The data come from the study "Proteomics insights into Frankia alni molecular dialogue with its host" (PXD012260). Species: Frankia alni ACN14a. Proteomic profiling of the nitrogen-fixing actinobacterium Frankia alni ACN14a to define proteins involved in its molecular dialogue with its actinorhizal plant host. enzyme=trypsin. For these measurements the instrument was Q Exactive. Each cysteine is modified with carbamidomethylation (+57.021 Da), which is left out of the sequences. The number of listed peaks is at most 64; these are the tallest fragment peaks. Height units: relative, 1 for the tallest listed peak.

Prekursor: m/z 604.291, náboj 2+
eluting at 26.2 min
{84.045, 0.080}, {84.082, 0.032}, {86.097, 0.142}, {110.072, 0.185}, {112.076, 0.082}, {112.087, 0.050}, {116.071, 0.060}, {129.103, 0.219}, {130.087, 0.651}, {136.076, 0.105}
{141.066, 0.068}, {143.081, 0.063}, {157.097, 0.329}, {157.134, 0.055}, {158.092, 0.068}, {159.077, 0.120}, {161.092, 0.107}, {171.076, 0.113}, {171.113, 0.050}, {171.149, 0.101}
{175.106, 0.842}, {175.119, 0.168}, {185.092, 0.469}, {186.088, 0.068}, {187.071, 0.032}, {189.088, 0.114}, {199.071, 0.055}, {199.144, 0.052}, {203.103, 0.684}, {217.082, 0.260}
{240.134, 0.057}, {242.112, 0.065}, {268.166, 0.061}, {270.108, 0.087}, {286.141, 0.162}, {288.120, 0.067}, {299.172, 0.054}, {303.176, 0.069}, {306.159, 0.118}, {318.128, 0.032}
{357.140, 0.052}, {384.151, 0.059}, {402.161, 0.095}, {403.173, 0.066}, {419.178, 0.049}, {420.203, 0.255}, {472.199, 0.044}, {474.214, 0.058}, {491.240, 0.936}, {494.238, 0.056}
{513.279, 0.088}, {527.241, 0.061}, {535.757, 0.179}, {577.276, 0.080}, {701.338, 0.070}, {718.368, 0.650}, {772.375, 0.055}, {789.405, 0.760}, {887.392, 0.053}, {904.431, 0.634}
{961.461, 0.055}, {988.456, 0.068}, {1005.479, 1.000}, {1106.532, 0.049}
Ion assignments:
y1 +R 175.119
y2 +M 306.159
y3 +N 420.203
y4 +A 491.240
y6 +NI 718.368
y7 +A 789.405
y8 +D 904.431
y9 +T 1005.479
y10 +T 1106.532
b2 +TT 203.103
b4 +TD 419.178
y1-NH3 158.092
y3-NH3 403.173
y4-NH3 474.214
y6-NH3 701.338
y7-NH3 772.375
y9-NH3 988.456
y9-H2O^2 494.238
b2-H2O 185.092
b3-H2O 286.141
a2 175.106
internal-DA-CO 159.077
internal-AN 186.088
internal-DA 187.071
internal-TD-CO 189.088
internal-TD-H2O 199.071
internal-TD 217.082
internal-TDA-H2O 270.108
internal-TDA 288.120
internal-ANI 299.172
internal-TTD 318.128
internal-TDAN 402.161
L/I immonium 86.097
R-NH3 immonium 112.087
First choice: TTTDANIANMR (confidence 99%)
Theoretical neutral mass: 1206.5663 Da | Explained intensity: 72% | Protein: Leucine--tRNA ligase (leuS, Q0RCJ1) | Residues: 165-175 | Taxon: Frankia alni | Neutral mass: 1206.567 Da | Order not shown by the fragments: N6-I7